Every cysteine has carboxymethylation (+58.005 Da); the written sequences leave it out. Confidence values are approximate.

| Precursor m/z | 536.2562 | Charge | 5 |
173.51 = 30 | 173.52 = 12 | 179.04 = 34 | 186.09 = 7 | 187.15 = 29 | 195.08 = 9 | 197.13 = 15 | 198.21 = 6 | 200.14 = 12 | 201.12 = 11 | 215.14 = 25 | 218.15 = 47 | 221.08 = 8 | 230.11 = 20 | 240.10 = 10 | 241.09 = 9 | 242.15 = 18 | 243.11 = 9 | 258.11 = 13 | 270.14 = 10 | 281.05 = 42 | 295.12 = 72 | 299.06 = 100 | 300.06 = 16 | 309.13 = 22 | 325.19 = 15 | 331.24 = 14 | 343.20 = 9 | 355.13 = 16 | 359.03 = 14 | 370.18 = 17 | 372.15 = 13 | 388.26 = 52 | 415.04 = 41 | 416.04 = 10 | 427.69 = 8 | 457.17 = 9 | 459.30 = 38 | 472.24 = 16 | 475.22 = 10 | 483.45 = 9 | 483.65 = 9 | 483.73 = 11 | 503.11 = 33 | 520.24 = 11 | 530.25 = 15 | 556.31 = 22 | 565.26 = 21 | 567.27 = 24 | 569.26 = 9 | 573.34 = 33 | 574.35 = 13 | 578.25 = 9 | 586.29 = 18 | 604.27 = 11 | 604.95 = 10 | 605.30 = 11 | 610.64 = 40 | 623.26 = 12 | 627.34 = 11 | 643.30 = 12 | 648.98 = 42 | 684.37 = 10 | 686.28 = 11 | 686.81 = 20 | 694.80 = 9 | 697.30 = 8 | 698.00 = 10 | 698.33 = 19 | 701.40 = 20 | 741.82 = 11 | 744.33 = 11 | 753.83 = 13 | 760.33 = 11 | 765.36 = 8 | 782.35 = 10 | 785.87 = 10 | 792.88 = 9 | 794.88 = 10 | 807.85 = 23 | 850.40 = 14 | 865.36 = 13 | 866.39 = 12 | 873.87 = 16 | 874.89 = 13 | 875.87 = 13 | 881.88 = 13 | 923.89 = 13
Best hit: LTQENFDLQHQVQELDGANAGLAK with a calcium ion in place of two protons (+37.947 Da); the site is not settled
Assignment confidence: 0.90
Not ruled out: none
Organism: Mytilus edulis | Precursor neutral mass: 2676.245 Da
What each peak is: a2 (187.15); b2-H2O (197.13); y2-H2O (200.14); y2-NH3 (201.12); b2 (215.14); y2 (218.15); internal AGL (242.15); internal GAN (243.11); b3-H2O (325.19); y3 (331.24); b3 (343.20); internal QEN (372.15); y4 (388.26); y9^2 (427.69); y5 (459.30); b4 (472.24); y15^3 (530.25); y6-NH3 (556.31); b5-NH3 (569.26); y6 (573.34); b5 (586.29); y12-NH3^2 (604.27); y17^3 (610.64); y7-NH3 (627.34); y18^3 (648.98); y8-NH3 (684.37); y19^3 (698.00); y19^3+i (698.33); y8 (701.40); y15-H2O^2 (785.87); y15^2 (794.88); y16-NH3^2 (850.40)

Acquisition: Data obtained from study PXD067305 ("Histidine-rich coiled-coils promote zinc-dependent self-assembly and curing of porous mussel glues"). Taxon: Mytilus edulis. Enzyme: trypsin. Instrument: Orbitrap Fusion.